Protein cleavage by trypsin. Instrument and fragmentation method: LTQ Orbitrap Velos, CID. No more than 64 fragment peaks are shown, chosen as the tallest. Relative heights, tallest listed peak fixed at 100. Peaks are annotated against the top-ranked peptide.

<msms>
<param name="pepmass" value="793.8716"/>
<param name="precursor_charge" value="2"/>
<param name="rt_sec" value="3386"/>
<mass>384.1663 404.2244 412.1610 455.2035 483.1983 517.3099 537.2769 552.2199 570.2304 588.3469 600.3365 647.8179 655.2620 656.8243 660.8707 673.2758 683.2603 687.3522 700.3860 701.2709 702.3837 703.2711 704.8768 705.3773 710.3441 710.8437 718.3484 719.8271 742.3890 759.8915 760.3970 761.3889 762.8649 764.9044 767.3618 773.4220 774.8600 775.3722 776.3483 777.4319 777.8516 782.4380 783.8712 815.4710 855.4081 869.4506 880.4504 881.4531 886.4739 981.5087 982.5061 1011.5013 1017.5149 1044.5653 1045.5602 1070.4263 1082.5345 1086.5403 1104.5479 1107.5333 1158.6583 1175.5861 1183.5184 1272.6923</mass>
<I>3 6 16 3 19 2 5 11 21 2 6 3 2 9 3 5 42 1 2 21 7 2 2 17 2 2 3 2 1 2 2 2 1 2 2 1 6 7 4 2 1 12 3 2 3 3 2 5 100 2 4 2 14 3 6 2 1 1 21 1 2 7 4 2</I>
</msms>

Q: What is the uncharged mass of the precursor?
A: It is 1585.729 Da, since (m/z − 1.00728) × 2 gives that value.

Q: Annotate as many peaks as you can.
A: y4 404.2244 | y5 +I 517.3099 | y6 +A 588.3469 | y7 +N 702.3837 | y9 +PS 886.4739 | y10 +M 1017.5149 | y11 +S 1104.5479 | y12 +A 1175.5861 | y13++ +H 656.8243 | b3 +(pyro)-QYH 412.1610 | b4 +A 483.1983 | b5 +S 570.2304 | b6 +M 701.2709 | b10 1070.4263 | b11 +I 1183.5184 | y9-NH3 869.4506 | y11-H2O 1086.5403 | y13-H2O++ 647.8179 | b5-H2O 552.2199 | b6-H2O 683.2603 | a3 384.1663 | a4 455.2035 | a6 673.2758

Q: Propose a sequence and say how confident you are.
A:
1) (pyro)-QYHASMPSNAISAAR: 99%

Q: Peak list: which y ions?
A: y4, y5, y6, y7, y9, y10, y11, y12 and y13.